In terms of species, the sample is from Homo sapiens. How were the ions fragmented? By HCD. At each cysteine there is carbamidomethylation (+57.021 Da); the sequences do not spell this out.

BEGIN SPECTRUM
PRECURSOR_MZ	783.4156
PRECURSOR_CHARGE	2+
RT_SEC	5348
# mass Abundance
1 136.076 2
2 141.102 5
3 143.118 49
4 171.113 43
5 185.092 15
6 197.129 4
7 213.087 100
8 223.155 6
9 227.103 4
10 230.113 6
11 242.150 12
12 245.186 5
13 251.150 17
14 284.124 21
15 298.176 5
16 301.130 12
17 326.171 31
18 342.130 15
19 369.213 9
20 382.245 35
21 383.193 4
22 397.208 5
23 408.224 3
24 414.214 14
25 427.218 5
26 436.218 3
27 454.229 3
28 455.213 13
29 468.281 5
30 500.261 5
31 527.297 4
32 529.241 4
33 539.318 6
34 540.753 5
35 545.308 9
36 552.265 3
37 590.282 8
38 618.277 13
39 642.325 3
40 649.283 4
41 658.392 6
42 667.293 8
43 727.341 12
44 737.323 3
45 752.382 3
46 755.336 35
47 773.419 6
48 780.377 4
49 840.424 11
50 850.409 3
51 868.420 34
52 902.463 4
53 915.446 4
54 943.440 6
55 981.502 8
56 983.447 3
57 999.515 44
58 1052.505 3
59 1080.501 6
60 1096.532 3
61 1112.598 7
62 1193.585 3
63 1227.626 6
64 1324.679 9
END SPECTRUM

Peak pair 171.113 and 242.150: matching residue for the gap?
Spacing 71.037 -> alanine (A), residue mass 71.037.

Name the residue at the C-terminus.
Leucine or isoleucine, written L/I.

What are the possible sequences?
* GLAPDLPEDLYHLI, 99%

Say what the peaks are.
136.076: immonium Y, 143.118: a2, 171.113: b2, 242.150: b3, 245.186: y2, 284.124: internal APD, 326.171: internal PDL, 342.130: internal PED, 382.245: y3, 397.208: internal LAPD, 414.214: internal LYH, 436.218: b5-H2O, 454.229: b5, 455.213: internal DLPE, 500.261: y8++, 527.297: y4-H2O, 529.241: internal DLYH, 545.308: y4, 552.265: internal PDLPE, 618.277: internal PEDLY, 658.392: y5, 667.293: internal PDLPED, 755.336: internal PEDLYH, 773.419: y6, 902.463: y7, 981.502: y8-H2O, 999.515: y8, 1112.598: y9, 1227.626: y10, 1324.679: y11

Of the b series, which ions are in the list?
b2, b3 and b5.

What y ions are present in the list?
y2, y3, y4, y5, y6, y7, y8, y9, y10 and y11.